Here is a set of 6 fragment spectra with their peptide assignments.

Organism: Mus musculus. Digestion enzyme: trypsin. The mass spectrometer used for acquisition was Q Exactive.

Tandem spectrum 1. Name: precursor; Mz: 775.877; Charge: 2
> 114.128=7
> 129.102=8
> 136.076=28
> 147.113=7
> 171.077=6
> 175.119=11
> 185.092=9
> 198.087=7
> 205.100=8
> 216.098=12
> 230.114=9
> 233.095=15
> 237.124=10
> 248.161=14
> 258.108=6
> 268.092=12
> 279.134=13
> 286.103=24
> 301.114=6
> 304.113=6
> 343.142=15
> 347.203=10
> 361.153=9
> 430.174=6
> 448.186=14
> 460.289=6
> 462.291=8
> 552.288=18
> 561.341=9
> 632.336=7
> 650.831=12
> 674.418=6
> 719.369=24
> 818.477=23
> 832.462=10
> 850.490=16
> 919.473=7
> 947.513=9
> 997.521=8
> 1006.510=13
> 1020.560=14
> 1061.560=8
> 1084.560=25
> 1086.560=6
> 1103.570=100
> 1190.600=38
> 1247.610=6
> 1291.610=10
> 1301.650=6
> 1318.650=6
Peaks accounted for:
175.12	y1
632.34	y6
719.37	y7
1006.51	y10
1103.57	y11
552.29	y11²⁺
1190.60	y12
1318.65	y13
233.10	b2
361.15	b3
448.19	b4
650.83	y13-H2O²⁺
343.14	b3-H2O
430.17	b4-H2O
205.10	a2
185.09	int SP
198.09	int QS-H2O
216.10	int QS
230.11	int TQ
Plausible peptides:
1. MTQSPSSLSASLGER: 0.99

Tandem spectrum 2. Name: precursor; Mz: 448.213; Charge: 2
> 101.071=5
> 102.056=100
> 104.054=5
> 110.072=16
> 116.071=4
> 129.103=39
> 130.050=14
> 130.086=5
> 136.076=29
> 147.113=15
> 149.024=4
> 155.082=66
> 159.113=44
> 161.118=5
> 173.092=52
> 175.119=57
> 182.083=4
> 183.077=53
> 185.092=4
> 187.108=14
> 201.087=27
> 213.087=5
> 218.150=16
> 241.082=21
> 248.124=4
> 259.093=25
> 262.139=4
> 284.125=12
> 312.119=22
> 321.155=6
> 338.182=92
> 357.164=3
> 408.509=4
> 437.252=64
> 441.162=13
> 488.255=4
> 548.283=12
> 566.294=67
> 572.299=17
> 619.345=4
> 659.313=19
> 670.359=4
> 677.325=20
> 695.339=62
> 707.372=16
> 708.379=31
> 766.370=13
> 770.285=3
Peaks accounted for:
175.12	y1
338.18	y2
437.25	y3
566.29	y4
695.34	y5
766.37	y6
201.09	b2
321.16	y2-NH3
548.28	y4-H2O
677.33	y5-H2O
183.08	b2-H2O
312.12	b3-H2O
441.16	b4-H2O
102.06	a1
173.09	a2
241.08	int EE-H2O
259.09	int EE
136.08	immonium Y
Plausible peptides:
1. EAEEVYR: 0.99

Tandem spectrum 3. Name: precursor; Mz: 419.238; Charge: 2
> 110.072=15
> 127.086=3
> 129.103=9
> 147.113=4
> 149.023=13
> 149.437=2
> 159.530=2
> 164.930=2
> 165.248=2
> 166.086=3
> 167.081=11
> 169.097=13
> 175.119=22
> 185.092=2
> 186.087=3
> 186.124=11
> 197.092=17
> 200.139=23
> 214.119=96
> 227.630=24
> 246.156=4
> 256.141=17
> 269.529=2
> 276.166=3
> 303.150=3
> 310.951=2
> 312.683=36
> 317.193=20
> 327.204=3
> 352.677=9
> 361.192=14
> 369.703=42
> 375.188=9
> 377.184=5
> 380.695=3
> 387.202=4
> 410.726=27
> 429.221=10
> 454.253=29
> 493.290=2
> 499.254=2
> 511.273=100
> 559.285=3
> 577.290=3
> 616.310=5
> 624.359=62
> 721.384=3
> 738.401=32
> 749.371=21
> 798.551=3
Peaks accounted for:
175.12	y1
246.16	y2
317.19	y3
454.25	y4
227.63	y4²⁺
511.27	y5
256.14	y5²⁺
624.36	y6
312.68	y6²⁺
738.40	y7
369.70	y7²⁺
214.12	b2
327.20	b3
361.19	y7-NH3²⁺
197.09	b2-NH3
186.12	a2
410.73	precursor-NH3²⁺
110.07	immonium H
Plausible peptides:
1. VNLGHAAR: 0.99

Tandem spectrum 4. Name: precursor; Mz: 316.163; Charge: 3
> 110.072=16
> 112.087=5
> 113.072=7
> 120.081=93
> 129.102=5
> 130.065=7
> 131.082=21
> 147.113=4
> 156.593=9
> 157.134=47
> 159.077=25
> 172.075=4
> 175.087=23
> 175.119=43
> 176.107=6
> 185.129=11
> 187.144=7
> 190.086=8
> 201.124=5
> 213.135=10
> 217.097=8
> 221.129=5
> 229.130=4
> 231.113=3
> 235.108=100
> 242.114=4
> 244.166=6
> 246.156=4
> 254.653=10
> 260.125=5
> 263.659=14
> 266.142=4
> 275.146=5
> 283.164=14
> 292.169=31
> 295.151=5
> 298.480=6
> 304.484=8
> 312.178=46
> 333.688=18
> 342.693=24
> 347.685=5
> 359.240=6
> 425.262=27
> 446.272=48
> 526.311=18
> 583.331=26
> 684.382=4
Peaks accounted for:
175.12	y1
312.18	y2
156.59	y2²⁺
425.26	y3
213.14	y3²⁺
526.31	y4
263.66	y4²⁺
583.33	y5
292.17	y5²⁺
684.38	y6
342.69	y6²⁺
295.15	y2-NH3
254.65	y4-H2O²⁺
283.16	y5-H2O²⁺
333.69	y6-H2O²⁺
235.11	a2
131.08	int TG-CO
159.08	int TG
242.11	int TGT-H2O
260.13	int TGT
110.07	immonium H
112.09	immonium R-NH3
120.08	immonium F
Plausible peptides:
1. DFTGTIHR: 0.99

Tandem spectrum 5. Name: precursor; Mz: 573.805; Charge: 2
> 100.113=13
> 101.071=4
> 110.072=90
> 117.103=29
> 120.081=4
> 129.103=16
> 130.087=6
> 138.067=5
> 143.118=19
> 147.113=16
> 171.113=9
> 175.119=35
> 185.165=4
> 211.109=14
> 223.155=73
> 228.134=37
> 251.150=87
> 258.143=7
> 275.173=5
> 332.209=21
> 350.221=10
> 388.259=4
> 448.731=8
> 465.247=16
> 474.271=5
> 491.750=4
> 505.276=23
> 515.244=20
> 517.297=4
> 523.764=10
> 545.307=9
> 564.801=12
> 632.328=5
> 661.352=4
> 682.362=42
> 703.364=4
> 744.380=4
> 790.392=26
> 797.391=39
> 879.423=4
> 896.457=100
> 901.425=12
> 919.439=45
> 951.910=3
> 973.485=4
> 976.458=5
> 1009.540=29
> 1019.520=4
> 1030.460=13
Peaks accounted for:
175.12	y1
474.27	y4
545.31	y5
682.36	y6
797.39	y7
896.46	y8
448.73	y8²⁺
1009.54	y9
505.28	y9²⁺
251.15	b2
350.22	b3
465.25	b4
744.38	b7
879.42	y8-NH3
332.21	b3-H2O
223.16	a2
564.80	precursor-H2O²⁺
110.07	immonium H
Plausible peptides:
1. HLVDHAAIDR: 0.99

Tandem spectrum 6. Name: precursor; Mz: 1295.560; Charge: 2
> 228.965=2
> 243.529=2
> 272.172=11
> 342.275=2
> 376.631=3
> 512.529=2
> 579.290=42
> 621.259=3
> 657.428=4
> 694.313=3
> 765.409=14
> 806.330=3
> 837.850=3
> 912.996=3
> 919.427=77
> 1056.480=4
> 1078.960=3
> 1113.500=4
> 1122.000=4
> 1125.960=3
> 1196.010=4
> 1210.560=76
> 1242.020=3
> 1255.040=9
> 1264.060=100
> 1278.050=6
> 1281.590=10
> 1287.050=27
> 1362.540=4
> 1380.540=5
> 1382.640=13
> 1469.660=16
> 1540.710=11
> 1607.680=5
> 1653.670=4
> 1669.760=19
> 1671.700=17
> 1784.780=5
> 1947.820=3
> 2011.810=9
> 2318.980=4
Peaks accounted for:
272.17	y2
579.29	y5
694.31	y6
919.43	y8
1056.48	y9
1113.50	y10
1210.56	y11
1281.59	y12
1382.64	y13
1469.66	y14
1540.71	y15
1669.76	y16
1784.78	y17
1122.00	y22²⁺
621.26	b6
806.33	b8
1380.54	b14
1671.70	b17
2011.81	b20
2318.98	b23
1362.54	b14-H2O
1607.68	b17-CH4SO
1653.67	b17-H2O
1947.82	b20-CH4SO
1287.05	precursor-NH3²⁺
Plausible peptides:
1. TVM[Oxidation]SGENADEASTAPGHPQDGSYPR: 0.99